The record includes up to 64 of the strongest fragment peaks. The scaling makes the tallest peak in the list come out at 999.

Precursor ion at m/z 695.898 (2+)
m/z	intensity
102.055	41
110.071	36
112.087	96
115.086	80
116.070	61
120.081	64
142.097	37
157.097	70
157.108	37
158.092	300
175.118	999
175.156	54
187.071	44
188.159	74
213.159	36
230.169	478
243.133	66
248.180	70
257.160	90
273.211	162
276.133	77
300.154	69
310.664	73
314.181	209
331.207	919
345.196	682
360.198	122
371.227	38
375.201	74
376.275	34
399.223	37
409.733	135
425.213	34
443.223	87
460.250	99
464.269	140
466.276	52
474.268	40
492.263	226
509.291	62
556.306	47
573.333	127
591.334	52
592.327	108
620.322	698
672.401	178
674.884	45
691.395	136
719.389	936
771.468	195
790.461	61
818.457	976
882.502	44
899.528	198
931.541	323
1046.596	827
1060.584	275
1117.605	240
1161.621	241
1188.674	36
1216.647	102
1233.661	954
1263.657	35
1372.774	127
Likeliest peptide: [+229.1629]-DFQVVIEGVR
Posterior probability: 99%
Other contenders: nothing close
Molecular formula: C60[13C]4H104N15[15N]O18 | Calculated monoisotopic mass: 1389.7819 Da | Matched intensity: 79% | Cleavages seen: 9 of 9 | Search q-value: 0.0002 | Protein: MAM and LDL-receptor class A domain-containing protein (NEMVEDRAFT_v1g239043, A7RL31) | Residues: 2713-2722
Annotated peaks:
y1+: 175.118
b5+: 818.457
b4+: 719.389
y3+: 331.207
y9+: 1046.596
b3+: 620.322
b1+: 345.196
intact tag: 230.169
b6+: 931.541
y1-NH3+: 158.092
b7+: 1060.584
b8+: 1117.605
b2+: 492.263
y3-NH3+: 314.181
y8+: 899.528
y7+: 771.468
y6+: 672.401
a2+: 464.269
a4+: 691.395
y5+: 573.333
a3+: 592.327
y4+: 460.250
immonium R-NH3: 112.087
y2-NH3+: 257.160
y4-NH3+: 443.223
int. FQ: 276.133
int. FQV: 375.201
int. GV: 157.097
int. IEG: 300.154
int. IE: 243.133
immonium F: 120.081
a5+: 790.461
y5-NH3+: 556.306
int. EG: 187.071
y8-NH3+: 882.502
immonium E: 102.055
int. FQVV: 474.268
int. VIEG: 399.223
y1-H2O+: 157.108
int. VI: 213.159

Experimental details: The analysed material came from Nematostella vectensis. The proteins were cleaved with trypsin. Analysis was carried out on Q Exactive.